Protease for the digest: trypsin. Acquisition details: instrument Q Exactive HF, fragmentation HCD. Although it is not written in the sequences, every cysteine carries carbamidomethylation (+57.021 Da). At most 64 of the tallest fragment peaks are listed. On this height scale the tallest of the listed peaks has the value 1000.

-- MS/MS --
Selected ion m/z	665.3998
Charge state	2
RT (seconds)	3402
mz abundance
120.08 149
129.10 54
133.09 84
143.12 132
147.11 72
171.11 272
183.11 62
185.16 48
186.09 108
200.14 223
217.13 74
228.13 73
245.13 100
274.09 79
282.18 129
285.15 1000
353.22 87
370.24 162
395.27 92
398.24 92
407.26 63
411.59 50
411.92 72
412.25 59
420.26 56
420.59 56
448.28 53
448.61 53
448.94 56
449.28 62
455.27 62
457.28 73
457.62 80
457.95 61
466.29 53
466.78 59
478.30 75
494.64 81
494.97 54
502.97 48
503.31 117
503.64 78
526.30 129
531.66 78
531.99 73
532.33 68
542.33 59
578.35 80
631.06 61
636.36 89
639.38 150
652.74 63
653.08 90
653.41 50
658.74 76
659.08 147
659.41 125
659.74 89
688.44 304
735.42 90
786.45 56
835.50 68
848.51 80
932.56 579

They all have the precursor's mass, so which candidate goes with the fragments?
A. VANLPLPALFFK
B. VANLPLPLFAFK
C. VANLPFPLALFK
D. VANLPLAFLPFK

C.

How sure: high, 99%
Ions assigned: b3+ 285.15, y8+ 932.56, y6+ 688.44, b2+ 171.11, internal-NL-CO 200.14, a4+ 370.24, internal-PFPLAL 639.38, imm(F) 120.08, a2+ 143.12, internal-PFPLA 526.30, internal-PLA 282.18, internal-AN 186.09, internal-PF 245.13, internal-PLAL 395.27, b4+ 398.24, y4+ 478.30, internal-PF-CO 217.13, internal-NL 228.13, y1+ 147.11, y7+ 835.50, y3+ 407.26, internal-LPFP 455.27, y8++ 466.78, internal-PLALF 542.33, y1-H2O+ 129.10